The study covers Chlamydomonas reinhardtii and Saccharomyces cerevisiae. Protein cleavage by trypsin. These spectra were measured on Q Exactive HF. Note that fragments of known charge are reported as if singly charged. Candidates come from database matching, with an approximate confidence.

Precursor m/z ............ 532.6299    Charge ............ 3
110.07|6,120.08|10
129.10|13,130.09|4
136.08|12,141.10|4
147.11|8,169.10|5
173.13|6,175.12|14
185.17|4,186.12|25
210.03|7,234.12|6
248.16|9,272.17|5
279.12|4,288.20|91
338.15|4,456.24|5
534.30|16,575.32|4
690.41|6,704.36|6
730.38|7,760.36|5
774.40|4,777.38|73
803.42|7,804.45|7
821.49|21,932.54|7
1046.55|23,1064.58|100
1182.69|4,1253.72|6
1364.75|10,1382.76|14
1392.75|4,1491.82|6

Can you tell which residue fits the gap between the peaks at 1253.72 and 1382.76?
The separation is 129.04, consistent with glutamate (E) at residue mass 129.04.

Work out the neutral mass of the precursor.
By the relation M = (m/z − 1.00728) × 3, M is 1594.868 Da.

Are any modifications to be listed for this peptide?
Negative.

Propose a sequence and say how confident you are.
* NVEAHLKELNSITK (secure)

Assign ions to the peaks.
110.07,imm(H)
129.10,y1-H2O
130.09,y1-NH3
147.11,y1
186.12,a2
248.16,y2
804.45,y7
932.54,y8
1182.69,y10
1253.72,y11
1364.75,y12-H2O
1382.76,y12

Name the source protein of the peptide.
ATP-dependent 6-phosphofructokinase subunit beta (PFK2, P16862, Saccharomyces cerevisiae), residues 70 to 83.

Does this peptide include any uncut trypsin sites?
Total missed: 1 (after K7).

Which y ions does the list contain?
y1, y2, y7, y8, y10, y11 and y12.